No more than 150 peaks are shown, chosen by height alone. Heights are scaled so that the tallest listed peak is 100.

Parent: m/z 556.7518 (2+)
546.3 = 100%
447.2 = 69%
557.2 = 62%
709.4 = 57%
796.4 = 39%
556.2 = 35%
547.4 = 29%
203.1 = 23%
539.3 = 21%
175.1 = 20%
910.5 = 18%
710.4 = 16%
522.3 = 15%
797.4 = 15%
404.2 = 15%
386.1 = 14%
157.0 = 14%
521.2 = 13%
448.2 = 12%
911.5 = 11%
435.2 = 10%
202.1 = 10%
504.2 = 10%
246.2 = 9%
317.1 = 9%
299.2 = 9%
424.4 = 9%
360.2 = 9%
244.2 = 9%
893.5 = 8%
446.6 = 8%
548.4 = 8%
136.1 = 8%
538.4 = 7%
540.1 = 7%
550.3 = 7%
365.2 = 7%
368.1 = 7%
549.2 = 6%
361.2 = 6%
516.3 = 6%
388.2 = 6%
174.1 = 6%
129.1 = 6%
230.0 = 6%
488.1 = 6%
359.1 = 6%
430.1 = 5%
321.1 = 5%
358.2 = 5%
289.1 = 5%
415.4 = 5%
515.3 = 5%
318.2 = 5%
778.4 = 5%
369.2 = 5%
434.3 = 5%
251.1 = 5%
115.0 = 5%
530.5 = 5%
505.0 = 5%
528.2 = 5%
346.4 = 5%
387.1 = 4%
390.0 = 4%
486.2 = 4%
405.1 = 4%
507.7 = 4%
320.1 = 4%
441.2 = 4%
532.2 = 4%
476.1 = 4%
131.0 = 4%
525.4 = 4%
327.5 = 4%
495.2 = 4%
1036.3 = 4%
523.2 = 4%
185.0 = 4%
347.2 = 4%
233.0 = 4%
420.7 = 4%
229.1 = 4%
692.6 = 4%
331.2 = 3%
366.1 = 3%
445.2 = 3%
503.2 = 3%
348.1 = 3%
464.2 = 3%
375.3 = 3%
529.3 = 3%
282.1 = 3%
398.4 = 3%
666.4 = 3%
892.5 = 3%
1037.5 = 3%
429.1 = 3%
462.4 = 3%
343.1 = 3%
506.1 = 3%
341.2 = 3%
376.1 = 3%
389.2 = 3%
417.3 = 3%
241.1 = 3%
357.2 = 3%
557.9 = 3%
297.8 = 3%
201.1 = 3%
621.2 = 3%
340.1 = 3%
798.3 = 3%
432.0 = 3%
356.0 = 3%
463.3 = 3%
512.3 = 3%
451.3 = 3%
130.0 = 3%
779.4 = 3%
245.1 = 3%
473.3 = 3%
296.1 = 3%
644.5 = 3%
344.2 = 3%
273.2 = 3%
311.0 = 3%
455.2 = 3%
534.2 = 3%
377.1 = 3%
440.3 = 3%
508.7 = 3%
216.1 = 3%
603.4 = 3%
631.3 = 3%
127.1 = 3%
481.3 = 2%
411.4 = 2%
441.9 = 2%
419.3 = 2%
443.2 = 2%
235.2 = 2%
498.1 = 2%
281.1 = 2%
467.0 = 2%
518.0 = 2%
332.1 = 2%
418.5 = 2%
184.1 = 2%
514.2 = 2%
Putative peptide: SDNSYVSNAR
Confidence: 99%
Modifications: none | Molecular formula: C44H69N15O19 | Precursor mass error: -0.3 ppm | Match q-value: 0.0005 | Neutral mass: 1111.489 Da | Termini: one end was not made by the enzyme | Residues whose order the peaks leave open: S1-D2, A9-R10
Assigned peaks: Imm-Y = 136.1, y1-H2O = 157.0, y1 or a2 = 175.1, b2 = 203.1, y2 = 246.2, a3 = 289.1, b3-H2O = 299.2, b3 = 317.1, y3 = 360.2, b4-H2O = 386.1, b4 = 404.2, b4 M+1 = 405.1, y4 = 447.2, y4 M+1 = 448.2, y9-H2O++ = 504.2, a5 = 539.3, y5 = 546.3, y5 M+1 = 547.4, b6 = 666.4, y6 = 709.4, y6 M+1 = 710.4, y7-H2O = 778.4, y7 = 796.4, y7 M+1 = 797.4, y8-H2O = 892.5, y8-NH3 = 893.5, y8 = 910.5, y8 M+1 = 911.5

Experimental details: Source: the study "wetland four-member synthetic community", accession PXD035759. Conditions of this sample: organism: Ruminiclostridium cellulolyticum + Desulfovibrio vulgaris + Methanospirillum hungatei + Methanosaeta concilii; strain: H10 + Hildenborough + JF-1 + GP6; material: cells (quad-culture cell pellet); medium: modified VM medium with 10 g/L cellulose. The digest was prepared with trypsin. Fragmentation was carried out by HCD, with LTQ Orbitrap Elite as the instrument. Expect fragment mass errors of up to 0.5 m/z.